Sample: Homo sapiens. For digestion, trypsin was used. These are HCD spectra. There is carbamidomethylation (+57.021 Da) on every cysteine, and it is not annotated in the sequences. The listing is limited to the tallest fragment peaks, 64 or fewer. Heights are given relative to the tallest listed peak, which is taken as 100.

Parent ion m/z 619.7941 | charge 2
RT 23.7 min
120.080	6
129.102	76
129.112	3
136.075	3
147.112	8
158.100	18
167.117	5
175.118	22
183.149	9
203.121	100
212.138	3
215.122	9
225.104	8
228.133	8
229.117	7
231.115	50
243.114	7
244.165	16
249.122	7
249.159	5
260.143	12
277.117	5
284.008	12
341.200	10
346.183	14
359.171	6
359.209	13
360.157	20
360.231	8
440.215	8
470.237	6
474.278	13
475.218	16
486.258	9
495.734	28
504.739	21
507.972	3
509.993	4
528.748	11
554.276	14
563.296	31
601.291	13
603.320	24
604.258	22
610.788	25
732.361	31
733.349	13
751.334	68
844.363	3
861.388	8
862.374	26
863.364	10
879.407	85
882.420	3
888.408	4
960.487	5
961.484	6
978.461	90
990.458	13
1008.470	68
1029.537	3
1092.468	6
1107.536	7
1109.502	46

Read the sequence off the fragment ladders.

Neutral mass 1237.574 Da (precursor m/z 619.7941, 2+).

From a start of water plus a proton (19.018), the y ions read from the C-terminal end:
y1 147.112: +128.094 = K
y3 360.231: +213.119 = a gap, perhaps G + R, or N + V
y4 474.278: +114.047 = N
y5 603.320: +129.042 = E
y6 732.361: +129.041 = E
y8 1008.470: +276.109 = a gap, perhaps E + F
y9 1107.536: +99.066 = V
The last y ion falls 131.04 short of MH+, which corresponds to M

The b series goes from the N-terminus, and its starting value is a proton (1.007):
b2 231.115: +230.108 = a gap, perhaps E + T, or M + V
b3 360.157: +129.042 = a mass that would fit E
b(n) 1092.468: +732.311 = residues not identified by this step
Step from the final b ion to the whole peptide (MH+ - H2O): 128.10 = K

b 360.157 plus y 732.361 differs from the neutral mass plus two protons by 147.07 = F

The steps fix MV[129.042 Da]FEEN[213.119 Da]K, where a mass stands for residues that they leave open.

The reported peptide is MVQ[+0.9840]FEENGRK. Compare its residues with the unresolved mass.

129.042: Q[+0.9840], 129.043 by calculation
213.119: GR, 213.123 by calculation
Total: 1237.576 Da calculated, 1237.574 Da from the precursor.

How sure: confident, 99%
Assignments: 120.080 = imm(F); 129.102 = y1-H2O; 129.112 = imm(R); 147.112 = y1; 203.121 = a2; 231.115 = b2; 360.157 = b3; 360.231 = y3; 440.215 = y7²⁺; 474.278 = y4; 495.734 = y8-H2O²⁺; 504.739 = y8²⁺; 554.276 = y9²⁺; 603.320 = y5; 610.788 = p-H2O²⁺; 732.361 = y6; 990.458 = y8-H2O; 1008.470 = y8; 1092.468 = b9; 1107.536 = y9